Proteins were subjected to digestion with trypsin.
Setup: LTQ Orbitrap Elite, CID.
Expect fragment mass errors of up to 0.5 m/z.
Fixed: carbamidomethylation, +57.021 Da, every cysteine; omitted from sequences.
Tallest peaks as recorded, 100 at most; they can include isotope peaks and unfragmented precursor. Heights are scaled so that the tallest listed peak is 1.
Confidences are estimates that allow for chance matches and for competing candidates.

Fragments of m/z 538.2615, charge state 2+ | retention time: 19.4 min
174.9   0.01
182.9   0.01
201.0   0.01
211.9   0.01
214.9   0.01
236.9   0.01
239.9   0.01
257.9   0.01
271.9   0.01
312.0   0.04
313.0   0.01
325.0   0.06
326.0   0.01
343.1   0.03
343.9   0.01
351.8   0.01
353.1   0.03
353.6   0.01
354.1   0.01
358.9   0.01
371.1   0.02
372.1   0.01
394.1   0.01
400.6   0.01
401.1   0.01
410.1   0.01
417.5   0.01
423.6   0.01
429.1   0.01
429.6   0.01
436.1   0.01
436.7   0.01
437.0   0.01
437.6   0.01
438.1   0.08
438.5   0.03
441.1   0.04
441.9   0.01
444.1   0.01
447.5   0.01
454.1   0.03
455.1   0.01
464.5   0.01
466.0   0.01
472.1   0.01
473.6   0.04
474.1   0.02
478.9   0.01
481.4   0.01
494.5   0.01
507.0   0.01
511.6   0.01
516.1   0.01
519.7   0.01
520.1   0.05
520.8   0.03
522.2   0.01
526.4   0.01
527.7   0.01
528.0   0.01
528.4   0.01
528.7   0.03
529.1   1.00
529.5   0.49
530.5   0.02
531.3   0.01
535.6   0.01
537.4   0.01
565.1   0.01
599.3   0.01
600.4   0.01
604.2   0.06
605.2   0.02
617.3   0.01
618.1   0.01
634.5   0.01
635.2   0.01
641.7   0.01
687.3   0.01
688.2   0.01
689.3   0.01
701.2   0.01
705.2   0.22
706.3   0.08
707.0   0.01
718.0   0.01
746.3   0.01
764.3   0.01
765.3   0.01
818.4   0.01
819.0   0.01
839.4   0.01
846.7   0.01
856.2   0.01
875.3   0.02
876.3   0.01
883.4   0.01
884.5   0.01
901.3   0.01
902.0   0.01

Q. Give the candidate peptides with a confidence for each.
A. EAGITYEHR, 0.99

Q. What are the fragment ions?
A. 312.0 y2, 343.1 a4, 438.1 y7^2+, 441.1 y3, 454.1 b5-H2O, 455.1 b5-H2O isotope, 473.6 y8^2+, 529.1 precursor-H2O^2+, 604.2 y4, 605.2 y4 isotope, 705.2 y5, 706.3 y5 isotope, 875.3 y7, 876.3 y7 isotope

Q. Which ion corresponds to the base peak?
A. m/z: 529.1 | Ion: precursor-H2O^2+ | Description: the whole peptide after loss of water

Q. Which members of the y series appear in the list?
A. y2, y3, y4, y5, y7 and y8.